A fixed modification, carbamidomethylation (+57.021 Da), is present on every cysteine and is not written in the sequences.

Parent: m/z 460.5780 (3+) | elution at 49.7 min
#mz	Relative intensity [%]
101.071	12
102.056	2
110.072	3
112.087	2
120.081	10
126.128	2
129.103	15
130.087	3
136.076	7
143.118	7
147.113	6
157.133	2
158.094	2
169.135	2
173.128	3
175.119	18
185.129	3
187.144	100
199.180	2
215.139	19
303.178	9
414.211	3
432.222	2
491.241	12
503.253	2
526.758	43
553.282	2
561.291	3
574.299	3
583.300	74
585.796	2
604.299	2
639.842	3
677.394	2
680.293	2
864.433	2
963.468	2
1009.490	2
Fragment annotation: no ion series assigned
Best match: no peptide assigned
Precursor neutral mass: 1378.712 Da

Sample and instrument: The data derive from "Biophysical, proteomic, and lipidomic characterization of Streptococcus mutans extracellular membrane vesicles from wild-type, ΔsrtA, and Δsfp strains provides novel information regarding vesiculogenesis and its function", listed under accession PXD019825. The sample analysed here came from Streptococcus mutans serotype C. The sample: material: cytoplasmic membrane; medium: Terleckyj defined medium; genotype: srtA deletion. Digested with trypsin. The experiment used Q Exactive HF as its mass spectrometer.